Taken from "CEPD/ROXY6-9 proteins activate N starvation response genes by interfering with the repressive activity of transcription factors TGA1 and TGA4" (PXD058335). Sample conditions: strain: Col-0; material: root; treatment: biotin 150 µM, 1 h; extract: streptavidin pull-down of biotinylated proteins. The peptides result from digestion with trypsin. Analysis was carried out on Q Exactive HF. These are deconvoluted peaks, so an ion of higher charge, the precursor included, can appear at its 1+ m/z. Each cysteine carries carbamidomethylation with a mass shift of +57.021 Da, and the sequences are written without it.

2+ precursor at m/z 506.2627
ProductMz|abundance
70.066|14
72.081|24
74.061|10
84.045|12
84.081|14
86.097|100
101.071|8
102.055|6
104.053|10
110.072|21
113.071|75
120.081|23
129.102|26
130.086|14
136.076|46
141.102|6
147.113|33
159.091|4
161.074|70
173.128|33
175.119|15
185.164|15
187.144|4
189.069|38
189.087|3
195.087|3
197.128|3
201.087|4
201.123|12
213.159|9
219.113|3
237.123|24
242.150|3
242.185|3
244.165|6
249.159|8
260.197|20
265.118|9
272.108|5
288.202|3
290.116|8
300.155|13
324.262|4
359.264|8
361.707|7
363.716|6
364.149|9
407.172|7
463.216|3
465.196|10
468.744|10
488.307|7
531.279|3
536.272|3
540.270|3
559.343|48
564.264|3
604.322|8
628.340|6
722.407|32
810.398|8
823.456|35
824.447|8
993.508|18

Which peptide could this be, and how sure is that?
GMTYAEVIK
Assignment confidence: confident

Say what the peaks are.
V immonium = 72.081, T immonium = 74.061, E-18 immonium = 84.045, K-17 immonium = 84.081, L/I immonium = 86.097, E immonium = 102.055, M immonium = 104.053, y1-18 = 129.102, y1-17 = 130.086, Y immonium = 136.076, y1 = 147.113, a2 = 161.074, internal VI-28 = 185.164, b2 = 189.069, internal AE = 201.087, internal VI = 213.159, internal TY-28 = 237.123, y2-18 = 242.185, y2 = 260.197, internal TY = 265.118, b3-18 = 272.108, b3 = 290.116, internal AEV = 300.155, y3 = 359.264, y6^2 = 361.707, internal YAE = 364.149, internal YAEV = 463.216, internal TYAE = 465.196, y8-18^2 = 468.744, y4 = 488.307, y5 = 559.343, y6 = 722.407, y7 = 823.456

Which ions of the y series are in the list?
y1, y2, y3, y4, y5, y6 and y7.